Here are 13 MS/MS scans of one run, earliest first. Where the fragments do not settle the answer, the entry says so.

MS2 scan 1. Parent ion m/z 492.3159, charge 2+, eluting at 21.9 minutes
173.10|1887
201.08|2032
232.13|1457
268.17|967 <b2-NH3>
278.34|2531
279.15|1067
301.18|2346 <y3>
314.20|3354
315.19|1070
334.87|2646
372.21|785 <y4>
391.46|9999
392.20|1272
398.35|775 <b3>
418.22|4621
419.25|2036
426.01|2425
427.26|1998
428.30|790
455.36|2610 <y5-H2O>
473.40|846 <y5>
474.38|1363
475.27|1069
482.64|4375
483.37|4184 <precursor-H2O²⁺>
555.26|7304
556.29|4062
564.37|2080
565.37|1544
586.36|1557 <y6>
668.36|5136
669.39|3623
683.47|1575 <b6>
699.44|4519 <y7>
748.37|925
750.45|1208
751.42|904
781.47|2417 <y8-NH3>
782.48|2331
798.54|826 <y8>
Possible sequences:
1. [+57.0215]-KVILTAPGK [0.60]
2. K[+57.0215]VILTAPGK [0.10]
3. another sequence or form [0.30]
The site of the modification is ambiguous.

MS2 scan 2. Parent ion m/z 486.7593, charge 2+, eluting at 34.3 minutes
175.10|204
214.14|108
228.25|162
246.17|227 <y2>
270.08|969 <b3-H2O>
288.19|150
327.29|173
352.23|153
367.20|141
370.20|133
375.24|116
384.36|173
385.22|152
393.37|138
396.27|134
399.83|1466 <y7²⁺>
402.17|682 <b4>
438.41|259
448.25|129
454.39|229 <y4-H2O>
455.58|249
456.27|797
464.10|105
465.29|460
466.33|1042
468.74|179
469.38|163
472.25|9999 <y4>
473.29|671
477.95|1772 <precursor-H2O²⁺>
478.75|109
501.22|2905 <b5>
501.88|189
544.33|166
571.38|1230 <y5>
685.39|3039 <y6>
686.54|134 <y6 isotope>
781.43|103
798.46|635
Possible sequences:
1. SSINVPEAR [0.99]
From protein: Ribosome-recycling factor (frr, P81101)
Protein positions: 55-63

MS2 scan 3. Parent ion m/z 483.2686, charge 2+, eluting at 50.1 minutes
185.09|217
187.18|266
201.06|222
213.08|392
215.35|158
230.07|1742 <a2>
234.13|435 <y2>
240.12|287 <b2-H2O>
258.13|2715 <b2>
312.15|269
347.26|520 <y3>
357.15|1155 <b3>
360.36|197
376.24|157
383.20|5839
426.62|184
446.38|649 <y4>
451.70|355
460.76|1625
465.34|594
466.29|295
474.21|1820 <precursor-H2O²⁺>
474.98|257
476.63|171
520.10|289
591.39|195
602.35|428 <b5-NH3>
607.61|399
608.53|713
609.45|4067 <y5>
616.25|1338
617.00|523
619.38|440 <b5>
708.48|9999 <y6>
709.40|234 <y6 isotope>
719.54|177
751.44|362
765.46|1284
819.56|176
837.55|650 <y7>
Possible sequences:
1. [+57.0215]-AEVYVLSK [0.55]
2. AE[+57.0215]VYVLSK [0.05]
3. another sequence or form [0.40]
The site of the modification is ambiguous.

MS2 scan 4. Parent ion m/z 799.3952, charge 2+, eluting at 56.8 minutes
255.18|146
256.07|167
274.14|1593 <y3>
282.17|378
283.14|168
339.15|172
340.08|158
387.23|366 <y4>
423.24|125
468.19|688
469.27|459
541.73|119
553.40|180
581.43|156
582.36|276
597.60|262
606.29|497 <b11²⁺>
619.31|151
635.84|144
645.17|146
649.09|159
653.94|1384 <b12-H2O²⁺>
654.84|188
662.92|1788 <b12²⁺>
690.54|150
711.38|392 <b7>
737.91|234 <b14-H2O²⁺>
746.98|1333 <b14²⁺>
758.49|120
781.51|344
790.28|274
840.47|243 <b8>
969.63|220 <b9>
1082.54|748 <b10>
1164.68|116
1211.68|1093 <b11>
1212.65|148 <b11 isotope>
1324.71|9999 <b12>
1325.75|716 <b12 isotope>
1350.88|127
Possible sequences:
1. GRNPQTGEEIEIPAS [0.99]
From protein: DNA-binding protein HU 1 (hbs, P08821)
Protein positions: 60-74

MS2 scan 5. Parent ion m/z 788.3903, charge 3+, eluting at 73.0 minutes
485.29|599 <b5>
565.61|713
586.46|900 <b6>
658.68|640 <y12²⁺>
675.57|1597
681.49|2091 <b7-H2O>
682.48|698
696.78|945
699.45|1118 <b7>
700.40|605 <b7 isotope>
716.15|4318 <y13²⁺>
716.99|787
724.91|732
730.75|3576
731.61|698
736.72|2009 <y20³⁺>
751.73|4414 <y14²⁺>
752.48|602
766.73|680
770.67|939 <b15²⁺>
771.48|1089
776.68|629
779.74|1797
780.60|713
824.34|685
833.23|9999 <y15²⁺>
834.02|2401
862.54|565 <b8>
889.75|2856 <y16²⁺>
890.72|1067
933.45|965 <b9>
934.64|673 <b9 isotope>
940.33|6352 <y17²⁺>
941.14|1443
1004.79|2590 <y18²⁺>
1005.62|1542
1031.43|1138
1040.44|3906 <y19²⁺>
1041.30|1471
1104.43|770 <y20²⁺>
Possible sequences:
1. GVQAETIYAN[+0.9840]GEPAHEILNHAK [0.60]
2. GVQAETIYANGEPAHEILN[+0.9840]HAK [0.20]
3. another sequence or form [0.20]
The site of the modification is ambiguous.

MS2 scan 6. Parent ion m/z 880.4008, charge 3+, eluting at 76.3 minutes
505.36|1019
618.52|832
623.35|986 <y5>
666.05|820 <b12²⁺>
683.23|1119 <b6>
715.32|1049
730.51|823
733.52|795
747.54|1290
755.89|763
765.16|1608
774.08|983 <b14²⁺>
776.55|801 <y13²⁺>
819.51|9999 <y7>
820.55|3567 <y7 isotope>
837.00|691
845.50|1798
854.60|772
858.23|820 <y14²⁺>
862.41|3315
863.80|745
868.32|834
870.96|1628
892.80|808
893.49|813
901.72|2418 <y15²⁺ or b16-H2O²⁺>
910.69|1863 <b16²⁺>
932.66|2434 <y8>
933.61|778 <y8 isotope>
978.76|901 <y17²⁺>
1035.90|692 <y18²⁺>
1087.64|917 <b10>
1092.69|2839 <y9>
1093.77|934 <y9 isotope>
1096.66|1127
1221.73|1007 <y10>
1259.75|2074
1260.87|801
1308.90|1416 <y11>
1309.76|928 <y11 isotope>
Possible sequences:
1. SSHEQNGPSYNESEC[+57.0215]LPVYEAIK at M+1 [0.80]
2. SSHEQNGPSYN[+0.9840]ESEC[+57.0215]LPVYEAIK [0.10]
3. SSHEQN[+0.9840]GPSYNESEC[+57.0215]LPVYEAIK [0.05]
Deamidation and a 13C precursor both add about 1 Da.
From protein: Putative amidohydrolase YtcJ (ytcJ, O34355)
Protein positions: 446-468

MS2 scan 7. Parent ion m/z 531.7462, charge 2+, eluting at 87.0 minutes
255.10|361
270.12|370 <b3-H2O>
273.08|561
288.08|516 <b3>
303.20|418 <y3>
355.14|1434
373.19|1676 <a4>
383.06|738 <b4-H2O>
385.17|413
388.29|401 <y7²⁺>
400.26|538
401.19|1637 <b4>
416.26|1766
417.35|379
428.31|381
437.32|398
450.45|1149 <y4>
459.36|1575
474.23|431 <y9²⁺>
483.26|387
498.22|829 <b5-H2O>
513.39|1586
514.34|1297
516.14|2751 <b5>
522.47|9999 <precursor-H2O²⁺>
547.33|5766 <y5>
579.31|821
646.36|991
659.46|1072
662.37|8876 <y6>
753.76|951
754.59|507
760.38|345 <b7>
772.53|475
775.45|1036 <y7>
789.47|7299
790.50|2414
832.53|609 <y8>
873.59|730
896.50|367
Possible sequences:
1. DN[+0.9840]GIDPFGAR [0.98]
From protein: Lysine--tRNA ligase (lysS, P37477)
Protein positions: 27-36

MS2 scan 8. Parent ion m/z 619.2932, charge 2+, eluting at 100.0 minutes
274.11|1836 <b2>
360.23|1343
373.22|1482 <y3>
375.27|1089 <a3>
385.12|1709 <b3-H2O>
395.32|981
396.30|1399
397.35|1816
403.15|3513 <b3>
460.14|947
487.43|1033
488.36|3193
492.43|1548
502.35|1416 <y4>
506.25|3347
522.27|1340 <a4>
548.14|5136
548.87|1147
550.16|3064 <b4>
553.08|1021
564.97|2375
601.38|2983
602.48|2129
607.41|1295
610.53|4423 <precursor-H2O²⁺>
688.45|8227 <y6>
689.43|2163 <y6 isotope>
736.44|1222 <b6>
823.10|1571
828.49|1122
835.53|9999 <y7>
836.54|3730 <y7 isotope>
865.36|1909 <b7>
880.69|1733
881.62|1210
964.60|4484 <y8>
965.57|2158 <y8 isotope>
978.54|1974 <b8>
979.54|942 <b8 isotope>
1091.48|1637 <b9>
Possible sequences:
1. [+26.0157]-C[+57.0215]SEFGEELIK [0.90]
From protein: Isocitrate dehydrogenase [NADP] (icd, P39126)
Protein positions: 411-420

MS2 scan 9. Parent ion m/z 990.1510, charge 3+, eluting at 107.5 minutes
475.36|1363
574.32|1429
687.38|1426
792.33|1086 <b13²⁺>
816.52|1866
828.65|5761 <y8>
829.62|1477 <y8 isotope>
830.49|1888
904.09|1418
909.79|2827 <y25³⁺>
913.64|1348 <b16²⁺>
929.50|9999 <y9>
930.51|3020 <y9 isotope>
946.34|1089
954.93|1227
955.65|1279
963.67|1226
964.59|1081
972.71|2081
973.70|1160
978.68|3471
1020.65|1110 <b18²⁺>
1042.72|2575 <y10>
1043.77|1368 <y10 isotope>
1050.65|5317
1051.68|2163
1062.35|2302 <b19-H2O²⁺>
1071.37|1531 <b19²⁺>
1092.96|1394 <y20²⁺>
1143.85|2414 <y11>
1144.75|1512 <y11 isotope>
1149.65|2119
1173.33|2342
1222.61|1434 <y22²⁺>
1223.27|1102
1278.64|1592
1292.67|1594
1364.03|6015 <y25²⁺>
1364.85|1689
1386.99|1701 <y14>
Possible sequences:
1. QNPGEVC[+57.0215]PAKWEE[+57.0215]GGETLTPSLDLVGK [0.10]
2. QNPGEVC[+57.0215]PAKWE[+57.0215]EGGETLTPSLDLVGK [0.10]
3. QNPGEVC[+57.0215]PAK[+57.0215]WEEGGETLTPSLDLVGK [0.05]
4. QNPGEVC[+57.0215]PAKWEEGGE[+57.0215]TLTPSLDLVGK [0.05]
5. another sequence or form [0.70]
The site of the modification is ambiguous.

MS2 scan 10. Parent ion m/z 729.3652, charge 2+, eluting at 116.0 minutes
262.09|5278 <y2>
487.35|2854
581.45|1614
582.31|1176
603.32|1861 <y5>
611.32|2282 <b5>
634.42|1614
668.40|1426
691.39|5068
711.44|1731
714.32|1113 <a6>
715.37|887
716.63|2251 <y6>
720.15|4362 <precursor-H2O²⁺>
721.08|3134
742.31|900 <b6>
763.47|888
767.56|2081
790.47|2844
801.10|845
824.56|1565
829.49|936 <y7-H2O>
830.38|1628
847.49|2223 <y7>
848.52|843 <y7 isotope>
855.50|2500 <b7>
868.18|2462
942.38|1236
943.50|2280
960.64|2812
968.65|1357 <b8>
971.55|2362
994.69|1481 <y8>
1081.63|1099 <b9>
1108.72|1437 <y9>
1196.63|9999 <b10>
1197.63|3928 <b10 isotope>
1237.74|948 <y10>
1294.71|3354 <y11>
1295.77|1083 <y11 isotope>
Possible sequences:
1. [+26.0157]-HGENFMILLDSR [0.90]
From protein: Small ribosomal subunit protein uS4 (rpsD, P21466)
Protein positions: 82-93

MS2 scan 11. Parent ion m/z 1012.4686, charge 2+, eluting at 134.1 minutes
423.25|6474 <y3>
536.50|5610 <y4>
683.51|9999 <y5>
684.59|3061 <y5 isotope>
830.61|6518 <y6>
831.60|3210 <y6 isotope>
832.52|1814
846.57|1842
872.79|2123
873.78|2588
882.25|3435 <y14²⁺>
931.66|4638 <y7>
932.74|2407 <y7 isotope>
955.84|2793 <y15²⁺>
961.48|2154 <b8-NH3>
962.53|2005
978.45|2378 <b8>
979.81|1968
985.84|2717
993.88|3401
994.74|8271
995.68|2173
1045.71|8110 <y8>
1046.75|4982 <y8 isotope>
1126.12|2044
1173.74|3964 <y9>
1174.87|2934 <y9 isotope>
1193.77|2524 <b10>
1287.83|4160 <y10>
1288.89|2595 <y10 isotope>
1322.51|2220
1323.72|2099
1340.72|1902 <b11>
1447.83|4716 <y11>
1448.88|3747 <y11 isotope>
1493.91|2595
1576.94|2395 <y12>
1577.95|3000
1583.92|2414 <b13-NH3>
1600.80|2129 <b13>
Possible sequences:
1. LFGEEC[+57.0215]NQNTFFLTFR at M+1 [0.90]
From protein: Poly(glycerol-phosphate) alpha-glucosyltransferase (tagE, P13484)
Protein positions: 43-58

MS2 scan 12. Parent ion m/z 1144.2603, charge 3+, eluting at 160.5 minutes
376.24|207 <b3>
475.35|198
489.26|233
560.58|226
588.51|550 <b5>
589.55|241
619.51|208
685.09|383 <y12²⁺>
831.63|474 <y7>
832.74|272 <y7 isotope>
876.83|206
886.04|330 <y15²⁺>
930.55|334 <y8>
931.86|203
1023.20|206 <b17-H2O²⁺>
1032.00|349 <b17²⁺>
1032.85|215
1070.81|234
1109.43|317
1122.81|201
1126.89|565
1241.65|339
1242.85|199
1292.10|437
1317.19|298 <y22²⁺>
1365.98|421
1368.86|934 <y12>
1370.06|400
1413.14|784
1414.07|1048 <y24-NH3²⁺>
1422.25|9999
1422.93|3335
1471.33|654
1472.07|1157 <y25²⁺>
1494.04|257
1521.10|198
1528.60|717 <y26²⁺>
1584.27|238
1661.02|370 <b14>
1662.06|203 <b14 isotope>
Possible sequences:
1. FDILVPITEFDRDVWN[+0.9840]TPNNIVNQLSELK [0.30]
2. FDILVPITEFDRDVWNTPNN[+0.9840]IVNQLSELK [0.05]
3. another sequence or form [0.65]
The site of the modification is ambiguous.

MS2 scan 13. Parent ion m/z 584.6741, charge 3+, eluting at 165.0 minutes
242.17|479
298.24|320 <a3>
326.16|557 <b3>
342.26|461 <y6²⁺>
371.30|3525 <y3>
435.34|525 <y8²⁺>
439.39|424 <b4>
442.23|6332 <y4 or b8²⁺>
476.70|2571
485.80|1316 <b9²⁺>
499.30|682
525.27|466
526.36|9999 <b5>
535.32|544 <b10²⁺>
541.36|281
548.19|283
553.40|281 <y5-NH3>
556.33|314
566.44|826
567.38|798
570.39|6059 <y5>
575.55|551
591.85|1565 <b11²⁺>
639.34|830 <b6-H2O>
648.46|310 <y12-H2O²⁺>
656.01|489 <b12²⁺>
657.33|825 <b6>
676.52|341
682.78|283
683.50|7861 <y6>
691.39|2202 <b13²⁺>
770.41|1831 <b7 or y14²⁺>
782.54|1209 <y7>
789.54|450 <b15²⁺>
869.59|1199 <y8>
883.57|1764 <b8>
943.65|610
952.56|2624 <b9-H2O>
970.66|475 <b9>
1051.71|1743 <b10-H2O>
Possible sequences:
1. [+26.0157]-EGLLSMLLSVLQAPVR [0.85]
2. another sequence or form [0.15]
From protein: Large ribosomal subunit protein uL10 (rplJ, P42923)
Protein positions: 133-148

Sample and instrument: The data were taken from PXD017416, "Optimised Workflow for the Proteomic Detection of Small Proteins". Taxonomy: Bacillus subtilis subsp. subtilis str. 168. The sample: strain: 168 trp+; material: cells; extract: trypsin digest; method: LTQ Orbitrap Elite, CID. Digestion protease: trypsin. Ions fragmented via CID. Fragment tolerance: 0.5 m/z.